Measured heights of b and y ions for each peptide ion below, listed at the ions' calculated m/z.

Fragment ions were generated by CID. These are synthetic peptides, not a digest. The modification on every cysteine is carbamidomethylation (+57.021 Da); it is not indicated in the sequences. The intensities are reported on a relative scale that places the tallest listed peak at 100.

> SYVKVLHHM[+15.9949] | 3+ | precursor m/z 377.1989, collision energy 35
152.060, 1 [y2++]
166.053, 3 [y1]
251.103, 7 [b2]
277.131, 1 [y4++]
289.171, 1 [b5++]
303.112, 2 [y2]
326.665, 2 [y5++]
345.713, 1 [b6++]
350.171, 5 [b3]
390.713, 6 [y6++]
414.242, 1 [b7++]
440.247, 100 [y7++]
478.266, 1 [b4]
482.772, 10 [b8++]
521.779, 5 [y8++]
553.255, 2 [y4]
577.334, 2 [b5]
652.324, 4 [y5]
690.419, 1 [b6]
780.419, 1 [y6]
827.477, 1 [b7]
879.487, 1 [y7]

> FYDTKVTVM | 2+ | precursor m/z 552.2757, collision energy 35
249.127, 8 [y2]
289.173, 1 [y5++]
311.139, 27 [b2]
328.158, 1 [b5++]
350.174, 2 [y3]
397.210, 1 [y7++]
426.166, 12 [b3]
428.216, 3 [b7++]
449.243, 3 [y4]
477.750, 17 [b8++]
527.214, 8 [b4]
577.338, 7 [y5]
655.309, 5 [b5]
678.385, 17 [y6]
754.377, 7 [b6]
793.412, 100 [y7]
855.425, 17 [b7]
954.493, 30 [b8]
956.476, 6 [y8]

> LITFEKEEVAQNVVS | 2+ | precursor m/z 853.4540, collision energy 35
304.187, 1 [y3]
328.223, 1 [b3]
418.230, 3 [y4]
431.239, 1 [b7++]
475.292, 1 [b4]
546.288, 4 [y5]
580.814, 1 [b10++]
604.334, 3 [b5]
616.312, 1 [y11++]
617.325, 11 [y6]
644.843, 2 [b11++]
689.846, 1 [y12++]
701.864, 20 [b12++]
716.394, 6 [y7]
732.429, 3 [b6]
740.370, 4 [y13++]
751.398, 100 [b13++]
800.933, 67 [b14++]
845.436, 1 [y8]
861.472, 2 [b7]
974.479, 1 [y9]
990.514, 12 [b8]
1089.583, 42 [b9]
1102.574, 2 [y10]
1160.620, 13 [b10]
1231.616, 1 [y11]
1288.678, 19 [b11]
1378.685, 1 [y12]
1402.721, 3 [b12]
1479.733, 1 [y13]
1501.790, 3 [b13]

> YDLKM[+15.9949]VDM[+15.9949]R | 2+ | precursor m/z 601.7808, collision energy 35
175.119, 1 [y1]
279.098, 3 [b2]
322.154, 95 [y2]
334.160, 1 [b5++]
342.146, 1 [y5++]
392.182, 3 [b3]
406.194, 7 [y6++]
437.181, 4 [y3]
441.207, 1 [b7++]
462.736, 92 [y7++]
520.249, 8 [y8++]
520.277, 8 [b4]
536.250, 8 [y4]
667.312, 3 [b5]
683.285, 22 [y5]
766.380, 3 [b6]
811.380, 6 [y6]
881.407, 100 [b7]
924.464, 1 [y7]
1028.443, 1 [b8]

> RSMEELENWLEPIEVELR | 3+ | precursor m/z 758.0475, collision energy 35
244.140, 1 [b2]
288.203, 4 [y2]
317.137, 1 [b5++]
323.182, 1 [y5++]
373.679, 1 [b6++]
375.181, 1 [b3]
379.724, 1 [y6++]
417.246, 7 [y3]
438.200, 1 [b7++]
495.221, 1 [b8++]
504.223, 1 [b4]
516.314, 10 [y4]
549.314, 3 [y9++]
633.266, 3 [b5]
642.353, 3 [y10++]
644.803, 27 [b10++]
645.357, 56 [y5]
699.375, 2 [y11++]
709.324, 100 [b11++]
746.350, 5 [b6]
758.441, 1 [y6]
763.896, 1 [y12++]
814.393, 4 [b13++]
820.438, 1 [y13++]
855.493, 95 [y7]
875.393, 7 [b7]
878.914, 9 [b14++]
884.959, 1 [y14++]
928.448, 10 [b15++]
949.481, 1 [y15++]
984.536, 53 [y8]
989.436, 9 [b8]
992.970, 6 [b16++]
1049.512, 3 [b17++]
1058.517, 1 [y17++]
1097.620, 16 [y9]
1175.515, 12 [b9]
1283.699, 1 [y10]
1288.599, 8 [b10]
1397.742, 1 [y11]
1417.642, 14 [b11]
1526.785, 1 [y12]
1627.778, 1 [b13]
1756.821, 1 [b14]

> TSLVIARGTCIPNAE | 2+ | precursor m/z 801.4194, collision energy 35
302.171, 4 [b3]
333.140, 1 [y3]
371.235, 2 [b7++]
401.239, 5 [b4]
430.193, 65 [y4]
450.269, 1 [b9++]
509.243, 1 [y9++]
514.324, 4 [b5]
530.284, 3 [b10++]
543.277, 22 [y5]
585.361, 4 [b6]
601.303, 3 [y11++]
635.353, 7 [b12++]
650.838, 5 [y12++]
692.374, 15 [b13++]
703.308, 8 [y6]
707.380, 2 [y13++]
727.893, 86 [b14++]
741.462, 12 [b7]
804.356, 1 [y7]
861.377, 6 [y8]
899.531, 9 [b9]
1017.478, 6 [y9]
1059.562, 20 [b10]
1088.515, 6 [y10]
1172.646, 100 [b11]
1201.599, 5 [y11]
1269.698, 1 [b12]
1300.668, 2 [y12]
1383.741, 1 [b13]
1454.778, 1 [b14]

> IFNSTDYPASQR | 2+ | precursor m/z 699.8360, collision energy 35
261.160, 9 [b2]
303.178, 3 [y2]
361.185, 1 [y6++]
375.203, 10 [b3]
390.210, 8 [y3]
461.247, 5 [y4]
462.235, 8 [b4]
469.222, 1 [y8++]
512.738, 1 [y9++]
558.299, 100 [y5]
563.282, 8 [b5]
569.760, 18 [y10++]
643.294, 13 [y11++]
678.309, 27 [b6]
721.363, 43 [y6]
836.390, 50 [y7]
841.373, 31 [b7]
937.437, 28 [y8]
938.425, 12 [b8]
1009.463, 5 [b9]
1024.469, 23 [y9]
1096.495, 3 [b10]
1138.512, 32 [y10]
1224.553, 3 [b11]
1285.581, 1 [y11]

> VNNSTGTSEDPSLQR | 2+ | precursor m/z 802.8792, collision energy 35
303.178, 6 [y2]
328.162, 3 [b3]
415.194, 4 [b4]
416.262, 4 [y3]
466.228, 1 [y8++]
503.294, 3 [y4]
516.241, 4 [b5]
545.262, 1 [y10++]
573.263, 2 [b6]
595.786, 1 [y11++]
600.346, 100 [y5]
639.302, 8 [y12++]
674.310, 3 [b7]
696.323, 16 [y13++]
715.373, 37 [y6]
753.345, 6 [y14++]
761.342, 2 [b8]
844.416, 19 [y7]
890.385, 7 [b9]
931.448, 39 [y8]
1005.412, 49 [b10]
1032.496, 16 [y9]
1089.517, 45 [y10]
1102.465, 1 [b11]
1189.497, 2 [b12]
1190.565, 24 [y11]
1277.597, 10 [y12]
1302.581, 5 [b13]
1391.640, 4 [y13]
1430.639, 6 [b14]
1505.683, 1 [y14]

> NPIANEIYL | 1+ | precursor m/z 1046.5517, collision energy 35
295.165, 1 [y2]
325.187, 4 [b3]
396.224, 7 [b4]
408.249, 1 [y3]
510.267, 5 [b5]
639.310, 39 [b6]
651.335, 3 [y5]
722.372, 5 [y6]
752.394, 100 [b7]
835.456, 3 [y7]
915.457, 46 [b8]
932.509, 8 [y8]

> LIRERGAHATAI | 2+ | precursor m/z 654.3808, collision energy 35
203.139, 1 [y2]
227.175, 1 [b2]
292.164, 1 [y6++]
304.187, 1 [y3]
320.674, 1 [y7++]
363.224, 1 [b6++]
375.224, 1 [y4]
383.277, 4 [b3]
398.725, 1 [y8++]
398.743, 1 [b7++]
467.272, 7 [b8++]
502.791, 7 [b9++]
512.283, 9 [y5]
512.319, 9 [b4]
541.297, 3 [y10++]
553.315, 6 [b10++]
583.320, 1 [y6]
588.833, 11 [b11++]
597.839, 100 [y11++]
640.341, 4 [y7]
668.420, 4 [b5]
725.442, 1 [b6]
796.442, 12 [y8]
796.479, 12 [b7]
925.485, 5 [y9]
933.538, 1 [b8]
1004.575, 1 [b9]
1081.586, 1 [y10]
1176.660, 1 [b11]

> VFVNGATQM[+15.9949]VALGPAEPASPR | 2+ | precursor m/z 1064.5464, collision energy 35
346.213, 1 [b3]
359.204, 4 [y3]
430.241, 1 [y4]
460.255, 1 [b4]
517.277, 1 [b5]
527.294, 71 [y5]
588.314, 1 [b6]
656.336, 8 [y6]
656.340, 8 [y13++]
689.362, 1 [b7]
720.369, 1 [y14++]
727.373, 1 [y7]
806.412, 1 [y16++]
817.420, 3 [b8]
824.426, 42 [y8]
834.922, 2 [y17++]
881.448, 100 [y9]
891.944, 5 [y18++]
941.478, 3 [y19++]
964.456, 5 [b9]
994.532, 26 [y10]
1065.569, 1 [y11]
1134.561, 12 [b11]
1164.637, 7 [y12]
1247.645, 46 [b12]
1304.667, 19 [b13]
1311.673, 5 [y13]
1401.719, 1 [b14]
1439.731, 6 [y14]
1472.757, 8 [b15]
1540.779, 6 [y15]
1601.799, 49 [b16]
1611.816, 1 [y16]
1668.837, 2 [y17]
1769.889, 8 [b18]
1782.880, 1 [y18]
1856.921, 7 [b19]

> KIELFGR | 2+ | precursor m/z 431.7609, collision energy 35
175.119, 1 [y1]
232.140, 4 [y2]
242.186, 7 [b2]
311.171, 1 [y5++]
316.194, 1 [b5++]
344.705, 1 [b6++]
367.713, 1 [y6++]
371.229, 4 [b3]
379.209, 13 [y3]
484.313, 2 [b4]
492.293, 22 [y4]
621.336, 100 [y5]
631.381, 3 [b5]
688.403, 1 [b6]
734.420, 84 [y6]

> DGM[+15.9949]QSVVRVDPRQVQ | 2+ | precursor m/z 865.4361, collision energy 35
246.145, 1 [y2]
320.091, 1 [b3]
374.203, 1 [y3]
421.230, 1 [y7++]
445.213, 1 [b8++]
448.150, 1 [b4]
494.748, 1 [b9++]
499.281, 1 [y8++]
530.305, 1 [y4]
535.182, 1 [b5]
548.815, 1 [y9++]
552.261, 1 [b10++]
598.349, 1 [y10++]
600.788, 1 [b11++]
627.357, 100 [y5]
634.250, 1 [b6]
678.838, 1 [b12++]
705.894, 1 [y12++]
733.319, 1 [b7]
742.384, 1 [y6]
742.867, 1 [b13++]
779.412, 1 [y13++]
792.402, 3 [b14++]
841.453, 1 [y7]
889.420, 1 [b8]
988.488, 6 [b9]
997.554, 1 [y8]
1096.622, 1 [y9]
1103.515, 73 [b10]
1195.691, 1 [y10]
1200.568, 1 [b11]
1282.723, 1 [y11]
1356.669, 1 [b12]
1410.781, 1 [y12]
1583.796, 1 [b14]